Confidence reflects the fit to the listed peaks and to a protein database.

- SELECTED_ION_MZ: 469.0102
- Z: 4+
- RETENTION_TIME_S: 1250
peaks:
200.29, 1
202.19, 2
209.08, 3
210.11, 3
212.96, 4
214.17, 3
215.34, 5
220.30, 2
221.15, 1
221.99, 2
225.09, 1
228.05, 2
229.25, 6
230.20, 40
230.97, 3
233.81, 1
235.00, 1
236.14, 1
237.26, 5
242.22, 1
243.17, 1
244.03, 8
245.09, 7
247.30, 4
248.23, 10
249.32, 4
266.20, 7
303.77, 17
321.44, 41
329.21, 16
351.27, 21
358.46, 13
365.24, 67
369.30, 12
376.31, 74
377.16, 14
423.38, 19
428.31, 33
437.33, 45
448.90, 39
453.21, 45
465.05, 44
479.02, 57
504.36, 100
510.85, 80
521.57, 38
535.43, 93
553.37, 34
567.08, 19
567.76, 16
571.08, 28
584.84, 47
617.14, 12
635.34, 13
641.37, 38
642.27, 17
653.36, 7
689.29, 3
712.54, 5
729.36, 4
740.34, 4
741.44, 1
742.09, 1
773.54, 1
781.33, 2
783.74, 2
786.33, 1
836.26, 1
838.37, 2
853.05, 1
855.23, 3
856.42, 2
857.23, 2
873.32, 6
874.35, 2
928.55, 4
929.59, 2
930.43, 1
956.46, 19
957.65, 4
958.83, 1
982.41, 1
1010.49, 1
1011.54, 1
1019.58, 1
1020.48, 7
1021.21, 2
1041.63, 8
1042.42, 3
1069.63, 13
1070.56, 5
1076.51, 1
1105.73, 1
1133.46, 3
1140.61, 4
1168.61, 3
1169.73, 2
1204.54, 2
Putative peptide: [TMT6plex]-RMPDGSM[Oxidation]LVHQK[TMT6plex]
P(correct): 99%
Formula: C74[13C]8H139N21[15N]2O22S2 | Calculated mass: 1872.0116 Da | Share of listed intensity explained: 47% | Cleavages seen: 8 of 11
Fragment assignments: 504.36 -> y2; 510.85 -> b7 2+; 376.31 -> y1; 365.24 -> b4 2+; 437.33 -> b6 2+; 453.21 -> y10 3+; 321.44 -> y3 2+; 641.37 -> y3; 428.31 -> b6-H2O 2+; 567.08 -> b8 2+; 642.27 -> y3 iso1; 377.16 -> y1 iso1; 1069.63 -> y7-H2O; 358.46 -> a1 or y1-H2O; 617.14 -> b9 2+; 1020.48 -> b7; 873.32 -> b6; 1070.56 -> y7-H2O iso1; 729.36 -> b4; 1133.46 -> b8; 874.35 -> b6 iso1

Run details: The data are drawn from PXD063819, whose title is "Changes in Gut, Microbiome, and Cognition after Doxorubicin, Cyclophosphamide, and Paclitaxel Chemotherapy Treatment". The analysed material came from Mus musculus. Protease for the digest: trypsin. Mass spectrometer used: Orbitrap Eclipse. MS2 resolution: low (0.5 m/z tolerance).